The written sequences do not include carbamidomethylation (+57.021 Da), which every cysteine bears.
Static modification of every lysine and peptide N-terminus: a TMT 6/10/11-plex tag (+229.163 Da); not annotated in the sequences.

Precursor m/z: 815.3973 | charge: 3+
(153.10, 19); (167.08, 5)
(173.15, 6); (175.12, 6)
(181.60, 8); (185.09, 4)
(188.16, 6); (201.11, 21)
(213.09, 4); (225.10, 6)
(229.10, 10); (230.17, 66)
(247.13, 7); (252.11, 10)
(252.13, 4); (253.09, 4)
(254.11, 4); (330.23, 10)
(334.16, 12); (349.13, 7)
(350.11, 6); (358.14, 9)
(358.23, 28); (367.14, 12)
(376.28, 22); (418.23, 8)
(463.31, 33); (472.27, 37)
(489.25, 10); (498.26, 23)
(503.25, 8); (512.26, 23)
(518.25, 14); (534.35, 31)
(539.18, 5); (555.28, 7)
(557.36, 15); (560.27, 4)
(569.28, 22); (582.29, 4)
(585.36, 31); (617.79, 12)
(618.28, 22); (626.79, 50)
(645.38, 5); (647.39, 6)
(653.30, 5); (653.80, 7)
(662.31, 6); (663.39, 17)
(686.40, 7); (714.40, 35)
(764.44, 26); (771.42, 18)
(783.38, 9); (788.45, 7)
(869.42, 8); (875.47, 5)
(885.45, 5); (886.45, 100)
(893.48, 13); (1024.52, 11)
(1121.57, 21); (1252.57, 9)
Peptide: QNLEGDHNDAPMETEASK
Match probability: 0.99
Molecular formula: C95[13C]8H164N26[15N]2O38S
Calculated monoisotopic mass: 2443.1691 Da
Precursor error: +0.4 ppm
Organism: Rattus norvegicus
Neutral mass: 2443.170 Da
Marked peaks: 376.28 -> y1+ | 463.31 -> y2+ | 534.35 -> y3+ | 663.39 -> y4+ | 764.44 -> y5+ | 893.48 -> y6+ | 1024.52 -> y7+ | 1121.57 -> y8+ | 358.23 -> b1+ | 472.27 -> b2+ | 585.36 -> b3+ | 714.40 -> b4+ | 771.42 -> b5+ | 886.45 -> b6+ | 512.26 -> b7++ | 569.28 -> b8++ | 1252.57 -> b9+ | 626.79 -> b9++ | 662.31 -> b10++ | 645.38 -> y4-H2O+ | 875.47 -> y6-H2O+ | 869.42 -> b6-NH3+ | 503.25 -> b7-H2O++ | 560.27 -> b8-H2O++ | 617.79 -> b9-H2O++ | 618.28 -> b9-NH3++ | 653.30 -> b10-H2O++ | 653.80 -> b10-NH3++ | 330.23 -> a1+ | 557.36 -> a3+ | 686.40 -> a4+ | 201.11 -> internal PM-CO | 225.10 -> internal DH-CO | 229.10 -> internal PM | 252.11 -> internal HN | 253.09 -> internal DH | 358.14 -> internal PME | 367.14 -> internal DHN | 230.17 -> tag ion

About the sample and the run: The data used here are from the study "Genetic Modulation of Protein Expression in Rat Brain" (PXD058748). Origin (species): Rattus norvegicus. The proteins had been digested by trypsin. Tandem mass spectra were obtained on Orbitrap Fusion by means of HCD fragmentation.